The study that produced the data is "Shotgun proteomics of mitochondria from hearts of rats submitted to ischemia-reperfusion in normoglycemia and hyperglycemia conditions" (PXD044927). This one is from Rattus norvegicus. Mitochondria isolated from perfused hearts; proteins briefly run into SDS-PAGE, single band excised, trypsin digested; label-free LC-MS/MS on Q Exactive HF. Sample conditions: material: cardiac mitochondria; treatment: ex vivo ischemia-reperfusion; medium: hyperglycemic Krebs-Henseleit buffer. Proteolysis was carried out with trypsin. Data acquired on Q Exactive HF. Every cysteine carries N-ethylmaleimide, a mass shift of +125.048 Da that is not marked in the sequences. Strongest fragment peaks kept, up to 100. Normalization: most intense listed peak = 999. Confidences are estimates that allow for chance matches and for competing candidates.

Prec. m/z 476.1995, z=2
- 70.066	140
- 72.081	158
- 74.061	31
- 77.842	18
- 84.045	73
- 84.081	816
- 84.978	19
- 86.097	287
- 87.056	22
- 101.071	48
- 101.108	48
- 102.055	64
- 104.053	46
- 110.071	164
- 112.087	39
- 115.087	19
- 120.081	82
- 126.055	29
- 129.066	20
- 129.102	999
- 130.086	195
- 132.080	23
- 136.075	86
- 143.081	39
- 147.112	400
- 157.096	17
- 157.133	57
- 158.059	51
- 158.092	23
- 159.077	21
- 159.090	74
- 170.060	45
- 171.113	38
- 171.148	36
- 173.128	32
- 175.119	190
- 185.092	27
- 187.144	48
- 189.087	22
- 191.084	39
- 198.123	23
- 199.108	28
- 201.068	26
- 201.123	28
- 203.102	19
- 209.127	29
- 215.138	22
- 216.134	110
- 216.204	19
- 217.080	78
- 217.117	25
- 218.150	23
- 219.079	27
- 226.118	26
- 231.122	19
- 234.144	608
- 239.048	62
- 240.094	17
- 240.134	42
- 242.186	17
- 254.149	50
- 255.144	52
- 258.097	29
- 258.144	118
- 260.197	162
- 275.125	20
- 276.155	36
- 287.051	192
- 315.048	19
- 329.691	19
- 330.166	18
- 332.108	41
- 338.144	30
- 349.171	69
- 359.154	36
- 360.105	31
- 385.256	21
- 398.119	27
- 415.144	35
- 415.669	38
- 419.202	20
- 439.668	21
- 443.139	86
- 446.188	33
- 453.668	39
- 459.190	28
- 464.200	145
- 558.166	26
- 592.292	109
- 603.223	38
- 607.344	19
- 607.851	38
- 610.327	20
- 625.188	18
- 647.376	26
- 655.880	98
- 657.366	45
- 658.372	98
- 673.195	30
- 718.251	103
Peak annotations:
- y1 +K, 147.11
- y2 +S, 234.14
- y3 +D, 349.17
- y4 +D, 464.20
- y5 +K, 592.29
- b2 +CM, 360.11
- b4 +KD, 603.22
- b5 +D, 718.25
- y1-H2O, 129.10
- y1-NH3, 130.09
- y2-H2O, 216.13
- y2-NH3, 217.12
- y4-H2O, 446.19
- a1, 201.07
- a2, 332.11
- internal KDD, 359.15
- imm K-NH3, 84.08
- imm K, 101.11
- imm M, 104.05
Candidate: CMKDDSK (0.99)
PTMs: only the fixed ones | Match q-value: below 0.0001 | Protein match: Troponin C, slow skeletal and cardiac muscles (Tnnc1, Q4PP99) | Taxon: Rattus norvegicus | Precursor neutral mass: 950.384 Da | Order not fixed by the main ion series: C1-M2